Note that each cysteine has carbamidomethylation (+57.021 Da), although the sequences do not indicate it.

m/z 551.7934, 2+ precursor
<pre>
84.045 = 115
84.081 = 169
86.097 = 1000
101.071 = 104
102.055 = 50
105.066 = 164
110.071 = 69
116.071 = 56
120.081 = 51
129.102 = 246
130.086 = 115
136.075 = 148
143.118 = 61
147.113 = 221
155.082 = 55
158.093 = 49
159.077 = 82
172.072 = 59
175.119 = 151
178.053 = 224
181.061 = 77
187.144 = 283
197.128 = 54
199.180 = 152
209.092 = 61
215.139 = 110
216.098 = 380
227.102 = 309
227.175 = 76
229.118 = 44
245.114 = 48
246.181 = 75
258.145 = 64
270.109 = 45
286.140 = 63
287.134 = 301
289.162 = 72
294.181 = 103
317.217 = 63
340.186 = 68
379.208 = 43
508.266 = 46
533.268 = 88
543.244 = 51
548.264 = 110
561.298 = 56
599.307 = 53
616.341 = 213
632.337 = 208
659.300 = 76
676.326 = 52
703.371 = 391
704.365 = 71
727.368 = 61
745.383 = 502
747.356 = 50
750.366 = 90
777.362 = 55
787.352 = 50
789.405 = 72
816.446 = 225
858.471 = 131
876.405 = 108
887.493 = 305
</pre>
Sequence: SQAIAAELSGR
Assignment confidence: 90%
Runners-up: none
Mods: none | Formula: C45H79N15O17 | Theoretical neutral mass: 1101.5778 Da | Mass error: -5.1 ppm | Matched intensity: 37% | Cleavages seen: 6 of 10 | Observed mass: 1101.572 Da | Order taken from the database: S1-Q2, E7-G10
Explained peaks: [(86.097, "imm(L/I)"), (703.371, "y7"), (216.098, "b2"), (887.493, "y9"), (287.134, "b3"), (632.337, "y6"), (175.119, "y1"), (84.045, "imm(E-18)"), (101.071, "imm(Q)"), (258.145, "internal LSG"), (561.298, "y5"), (102.055, "imm(E)"), (158.093, "y1-17"), (270.109, "b3-17")]

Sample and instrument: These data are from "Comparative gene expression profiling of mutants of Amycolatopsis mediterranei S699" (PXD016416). The sample is from Amycolatopsis mediterranei S699. Conditions of this sample: material: cells. Protease: trypsin. The instrument used was Q Exactive.